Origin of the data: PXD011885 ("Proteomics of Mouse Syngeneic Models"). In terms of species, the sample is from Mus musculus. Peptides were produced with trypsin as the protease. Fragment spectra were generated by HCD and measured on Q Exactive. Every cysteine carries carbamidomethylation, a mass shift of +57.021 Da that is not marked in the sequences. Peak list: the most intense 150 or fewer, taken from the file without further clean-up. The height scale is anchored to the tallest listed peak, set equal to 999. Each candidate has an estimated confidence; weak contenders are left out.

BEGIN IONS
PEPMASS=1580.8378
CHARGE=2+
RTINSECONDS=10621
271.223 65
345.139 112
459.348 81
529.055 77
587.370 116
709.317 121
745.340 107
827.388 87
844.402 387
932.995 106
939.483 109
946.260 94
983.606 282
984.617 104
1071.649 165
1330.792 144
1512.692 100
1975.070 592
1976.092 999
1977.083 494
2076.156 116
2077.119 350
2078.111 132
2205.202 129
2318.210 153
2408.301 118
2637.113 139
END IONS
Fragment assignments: b4 345.139, y4 587.370, b8 745.340, b9 844.402, b10-H2O 939.483, y8 983.606, y8 isotope 984.617, y11 1330.792, y17 1975.070, y18 2076.156
Peptide candidates:
1. SAADIASEVLQTPVTMTDLFSPVSIWLLR, probability 90%
Modifications: none
Chemical formula: C143H230N34O44S
Calculated monoisotopic mass: 3159.6526 Da
Matched intensity: 38%
Backbone bonds with an ion: 8 of 28
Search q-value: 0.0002
From protein: UDP-glucuronosyltransferase 1A7 (Ugt1a7, Q6ZQM8)
Location: 227-255
Order taken from the database: S1-D4, I5-E8, L10-Q11, P13-D18, L19-S21, P22-I25, W26-R29